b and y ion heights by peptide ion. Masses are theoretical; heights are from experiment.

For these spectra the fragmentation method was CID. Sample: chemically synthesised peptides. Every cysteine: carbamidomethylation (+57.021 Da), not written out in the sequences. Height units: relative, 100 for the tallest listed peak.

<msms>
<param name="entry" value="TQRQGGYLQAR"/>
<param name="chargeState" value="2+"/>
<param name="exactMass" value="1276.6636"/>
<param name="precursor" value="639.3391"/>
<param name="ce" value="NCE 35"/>
<mzs>230.11 246.16 314.66 374.21 382.71 386.21 396.19 452.74 487.30 514.27 516.76 524.79 552.28 571.29 588.82 628.32 650.36 707.38 764.40 791.38 892.46 904.46 1032.52 1103.56</mzs>
<intensities>16 8 1 15 4 34 4 5 23 12 28 26 7 19 16 7 7 24 78 32 100 39 54 39</intensities>
<ion>"b2" "y2" "b6^2+" "y3" "y7^2+" "b3" "b7^2+" "b8^2+" "y4" "b4" "b9^2+" "y9^2+" "b10^2+" "b5" "y10^2+" "b6" "y5" "y6" "y7" "b7" "y8" "b8" "b9" "b10"</ion>
</msms>

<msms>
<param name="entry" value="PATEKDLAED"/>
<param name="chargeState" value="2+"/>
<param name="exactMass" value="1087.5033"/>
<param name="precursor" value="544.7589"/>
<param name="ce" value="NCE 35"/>
<mzs>169.10 263.09 270.14 334.12 378.20 399.19 410.19 413.72 447.21 460.71 478.24 496.23 527.28 562.24 642.31 690.33 755.39 819.37 826.43 920.42 955.47 991.46</mzs>
<intensities>10 8 6 8 1 10 1 11 5 2 100 3 27 3 6 9 16 9 38 45 11 12</intensities>
<ion>"b2" "y2" "b3" "y3" "b7^2+" "b4" "y7^2+" "b8^2+" "y4" "y8^2+" "b9^2+" "y9^2+" "b5" "y5" "b6" "y6" "b7" "y7" "b8" "y8" "b9" "y9"</ion>
</msms>

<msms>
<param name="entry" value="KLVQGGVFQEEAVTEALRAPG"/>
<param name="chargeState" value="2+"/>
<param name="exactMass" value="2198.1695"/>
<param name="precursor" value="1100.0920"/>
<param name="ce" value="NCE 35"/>
<mzs>341.25 400.23 469.31 513.31 526.33 543.80 557.30 583.36 584.35 608.32 621.82 643.84 682.42 685.85 693.37 713.39 743.90 759.38 808.42 814.44 829.49 837.43 843.94 865.94 900.48 913.51 929.97 957.55 978.53 979.50 984.55 1014.05 1036.04 1062.58 1086.59 1113.59 1215.64 1242.63 1286.67 1370.69 1385.74 1486.79 1517.76 1615.83 1616.83 1673.85 1686.87 1730.87 1799.95 1858.93 1958.00</mzs>
<intensities>5 10 3 10 3 1 2 4 34 1 2 2 18 4 2 19 2 1 2 77 14 3 4 2 2 32 14 16 58 7 44 100 20 16 10 32 16 40 12 33 32 8 88 17 19 22 9 53 9 19 5</intensities>
<ion>"b3" "y4" "b4" "y5" "b5" "b10^2+" "y11^2+" "b6" "y6" "b11^2+" "y12^2+" "b12^2+" "b7" "y13^2+" "b13^2+" "y7" "b14^2+" "y14^2+" "b15^2+" "y8" "b8" "y16^2+" "b16^2+" "y17^2+" "b17^2+" "y9" "y18^2+" "b9" "b18^2+" "y19^2+" "y10" "b19^2+" "y20^2+" "b20^2+" "b10" "y11" "b11" "y12" "b12" "y13" "b13" "b14" "y14" "b15" "y15" "y16" "b16" "y17" "b17" "y18" "y19"</ion>
</msms>

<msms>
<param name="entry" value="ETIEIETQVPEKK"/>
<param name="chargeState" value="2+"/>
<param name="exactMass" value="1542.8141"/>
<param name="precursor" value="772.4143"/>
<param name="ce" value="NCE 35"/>
<mzs>275.21 344.18 404.25 473.22 501.30 536.31 586.31 600.37 657.37 699.36 707.89 715.35 728.43 816.40 829.48 944.46 958.52 1043.53 1071.60 1200.65 1269.62 1313.73 1397.72</mzs>
<intensities>15 4 2 10 100 6 5 30 26 1 10 4 9 3 39 9 64 32 38 20 4 3 1</intensities>
<ion>"y2" "b3" "y3" "b4" "y4" "y9^2+" "b5" "y5" "y11^2+" "b12^2+" "y12^2+" "b6" "y6" "b7" "y7" "b8" "y8" "b9" "y9" "y10" "b11" "y11" "b12"</ion>
</msms>

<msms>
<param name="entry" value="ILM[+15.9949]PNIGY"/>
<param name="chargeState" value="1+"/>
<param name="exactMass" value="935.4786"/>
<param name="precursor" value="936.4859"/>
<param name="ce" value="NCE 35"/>
<mzs>352.19 374.21 466.23 563.28 585.31 698.39 710.32 755.41</mzs>
<intensities>1 4 1 100 11 81 22 19</intensities>
<ion>"y3" "b3" "y4" "y5" "b5" "b6" "y6" "b7"</ion>
</msms>

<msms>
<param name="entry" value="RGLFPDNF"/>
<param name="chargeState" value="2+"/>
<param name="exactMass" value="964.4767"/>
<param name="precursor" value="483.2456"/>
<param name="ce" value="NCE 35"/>
<mzs>166.09 280.13 327.21 400.71 474.28 492.21 639.28 686.36 800.40</mzs>
<intensities>7 4 6 5 100 26 2 7 18</intensities>
<ion>"y1" "y2" "b3" "b7^2+" "b4" "y4" "y5" "b6" "b7"</ion>
</msms>

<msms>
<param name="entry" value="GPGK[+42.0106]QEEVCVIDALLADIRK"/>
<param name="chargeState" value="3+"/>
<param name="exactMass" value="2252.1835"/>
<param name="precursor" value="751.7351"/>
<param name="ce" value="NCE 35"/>
<mzs>303.21 358.23 382.21 414.77 416.30 434.21 450.29 507.80 510.27 514.23 531.32 563.76 564.34 602.36 613.88 620.31 639.31 677.82 693.89 713.34 715.45 743.43 768.35 769.88 807.95 826.42 828.53 861.94 867.42 872.47 899.57 919.45 936.50 1014.59 1021.55 1027.45 1050.06 1054.05 1126.52 1127.68 1226.75 1239.60 1354.63 1386.78 1425.67 1538.75</mzs>
<intensities>2 3 18 3 45 2 4 4 7 7 15 13 13 35 3 15 6 11 15 21 42 10 8 9 24 5 17 3 22 64 16 2 100 24 9 13 38 8 19 20 2 4 4 2 4 2</intensities>
<ion>"y2" "y6^2+" "b4" "y7^2+" "y3" "b8^2+" "y8^2+" "y9^2+" "b5" "b9^2+" "y4" "b10^2+" "y10^2+" "y5" "y11^2+" "b11^2+" "b6" "b12^2+" "y12^2+" "b13^2+" "y6" "y13^2+" "b7" "b14^2+" "y14^2+" "b15^2+" "y7" "b16^2+" "b8" "y15^2+" "y8" "b17^2+" "y16^2+" "y9" "y17^2+" "b9" "y18^2+" "b19^2+" "b10" "y10" "y11" "b11" "b12" "y12" "b13" "b14"</ion>
</msms>

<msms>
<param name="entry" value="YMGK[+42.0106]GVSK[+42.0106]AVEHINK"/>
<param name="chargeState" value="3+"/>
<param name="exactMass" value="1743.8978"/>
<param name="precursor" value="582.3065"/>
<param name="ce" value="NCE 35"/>
<mzs>261.16 295.11 490.78 511.30 522.24 534.30 612.34 640.34 678.33 686.34 697.39 725.90 739.41 742.88 791.42 799.90 810.45 1067.58</mzs>
<intensities>1 6 1 2 4 4 19 2 2 1 4 100 3 2 14 2 3 1</intensities>
<ion>"y2" "b2" "y8^2+" "y4" "b4" "y9^2+" "y11^2+" "y5" "b6" "b12^2+" "y12^2+" "y13^2+" "y6" "b13^2+" "y14^2+" "b14^2+" "y7" "y9"</ion>
</msms>

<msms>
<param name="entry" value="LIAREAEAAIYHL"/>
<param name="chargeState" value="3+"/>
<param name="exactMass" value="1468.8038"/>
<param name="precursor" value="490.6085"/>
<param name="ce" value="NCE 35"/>
<mzs>227.18 227.66 269.16 273.16 308.68 327.70 344.19 392.22 408.72 427.74 432.22 444.23 454.31 463.26 519.80 545.31 583.36 586.81 601.33 616.35 622.33 654.39 669.86 678.87 687.38 783.44 816.43 854.47 925.51</mzs>
<intensities>11 3 3 4 5 2 11 10 1 26 27 2 5 38 14 35 7 4 2 26 100 5 7 9 15 9 2 6 8</intensities>
<ion>"b2" "b4^2+" "y2" "y4^2+" "y5^2+" "b6^2+" "y6^2+" "b7^2+" "y7^2+" "b8^2+" "y3" "y8^2+" "b4" "b9^2+" "b10^2+" "y4" "b5" "y10^2+" "b11^2+" "y5" "y11^2+" "b6" "b12^2+" "y12^2+" "y6" "b7" "y7" "b8" "b9"</ion>
</msms>

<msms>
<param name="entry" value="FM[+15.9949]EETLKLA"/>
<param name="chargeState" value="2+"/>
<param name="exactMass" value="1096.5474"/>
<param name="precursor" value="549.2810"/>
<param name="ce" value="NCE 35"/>
<mzs>203.14 295.11 331.23 402.23 424.15 444.32 448.22 475.75 504.76 553.20 654.24 674.41 767.33 803.45 895.42 950.49 1008.51</mzs>
<intensities>24 24 26 2 10 11 16 12 100 3 6 12 57 71 59 4 3</intensities>
<ion>"y2" "b2" "y3" "y7^2+" "b3" "y4" "b7^2+" "y8^2+" "b8^2+" "b4" "b5" "y6" "b6" "y7" "b7" "y8" "b8"</ion>
</msms>

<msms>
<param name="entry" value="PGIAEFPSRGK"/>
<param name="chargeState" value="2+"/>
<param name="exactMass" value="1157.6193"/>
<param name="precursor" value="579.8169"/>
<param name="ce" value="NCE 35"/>
<mzs>204.13 268.17 339.20 346.20 360.24 410.72 446.24 447.27 468.25 478.25 502.78 506.76 531.29 544.32 615.31 691.39 712.37 820.43 891.47 955.50 1004.55 1012.52 1061.57</mzs>
<intensities>1 24 17 2 1 2 5 7 26 4 14 4 13 100 20 96 2 55 56 4 5 3 7</intensities>
<ion>"y2" "b3" "b4" "y6^2+" "y3" "y7^2+" "y8^2+" "y4" "b5" "b9^2+" "y9^2+" "b10^2+" "y10^2+" "y5" "b6" "y6" "b7" "y7" "y8" "b9" "y9" "b10" "y10"</ion>
</msms>

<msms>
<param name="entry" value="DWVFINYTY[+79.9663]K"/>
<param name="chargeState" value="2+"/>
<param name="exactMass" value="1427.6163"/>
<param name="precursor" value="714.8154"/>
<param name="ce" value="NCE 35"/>
<mzs>302.11 390.14 401.18 491.19 514.73 548.25 564.26 654.25 657.30 661.33 768.30 775.38 881.38 938.44 1028.45 1039.49 1127.52 1282.52</mzs>
<intensities>34 9 29 7 3 18 6 9 5 27 49 3 31 5 100 7 39 2</intensities>
<ion>"b2" "y2" "b3" "y3" "y7^2+" "b4" "y8^2+" "y4" "y9^2+" "b5" "y5" "b6" "y6" "b7" "y7" "b8" "y8" "b9"</ion>
</msms>